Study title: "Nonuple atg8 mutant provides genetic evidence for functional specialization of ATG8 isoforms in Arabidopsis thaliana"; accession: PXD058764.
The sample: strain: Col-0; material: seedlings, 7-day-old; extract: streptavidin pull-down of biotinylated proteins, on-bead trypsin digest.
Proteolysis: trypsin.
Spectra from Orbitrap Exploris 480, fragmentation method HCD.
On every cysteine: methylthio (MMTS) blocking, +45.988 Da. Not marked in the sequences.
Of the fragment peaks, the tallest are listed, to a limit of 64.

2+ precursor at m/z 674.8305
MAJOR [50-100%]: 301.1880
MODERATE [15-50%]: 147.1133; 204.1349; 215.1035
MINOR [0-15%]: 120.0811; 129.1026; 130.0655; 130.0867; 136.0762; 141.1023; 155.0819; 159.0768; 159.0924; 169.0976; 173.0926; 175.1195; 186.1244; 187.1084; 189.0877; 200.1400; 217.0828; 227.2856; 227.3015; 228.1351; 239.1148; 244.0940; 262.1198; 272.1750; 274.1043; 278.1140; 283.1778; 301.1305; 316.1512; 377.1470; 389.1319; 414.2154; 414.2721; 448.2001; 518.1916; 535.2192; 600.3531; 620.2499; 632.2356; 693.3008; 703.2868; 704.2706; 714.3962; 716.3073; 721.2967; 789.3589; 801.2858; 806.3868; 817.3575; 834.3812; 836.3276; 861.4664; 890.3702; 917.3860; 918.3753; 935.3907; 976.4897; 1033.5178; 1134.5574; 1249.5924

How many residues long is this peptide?
The peptide is 12 residues long.

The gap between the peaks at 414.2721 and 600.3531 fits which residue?
Here the gap is 186.0810, a match for tryptophan (W) with its residue mass of 186.0793.

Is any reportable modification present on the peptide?
Nope.

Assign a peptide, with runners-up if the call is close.
VDTGDFNWIPGK (confidence 99%)

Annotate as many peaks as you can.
{"y_1": 147.1133, "y_2": 204.1349, "y_3": 301.1880, "y_4": 414.2721, "y_5": 600.3531, "y_6": 714.3962, "y_7": 861.4664, "y_8": 976.4897, "y_9": 1033.5178, "y_10": 1134.5574, "y_11": 1249.5924, "b_2": 215.1035, "b_3": 316.1512, "b_8": 935.3907, "y_1-H2O": 129.1026, "y_1-NH3": 130.0867, "y_2-H2O": 186.1244, "y_3-H2O": 283.1778, "b_8-H2O": 917.3860, "a_2": 187.1084, "internal PG": 155.0819, "internal TG": 159.0768, "internal DT-CO": 189.0877, "internal DT": 217.0828, "internal FN": 262.1198, "internal DTG": 274.1043, "internal NW": 301.1305, "internal DFN": 377.1470, "internal DTGD": 389.1319, "internal NWI": 414.2154, "internal FNW": 448.2001, "F immonium": 120.0811, "W immonium": 159.0924}

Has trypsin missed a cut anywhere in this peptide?
None.

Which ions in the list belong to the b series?
b2, b3 and b8.

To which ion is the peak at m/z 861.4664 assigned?
m/z 861.4664 = y_7; the last 7 residues (FNWIPGK), charge 1+.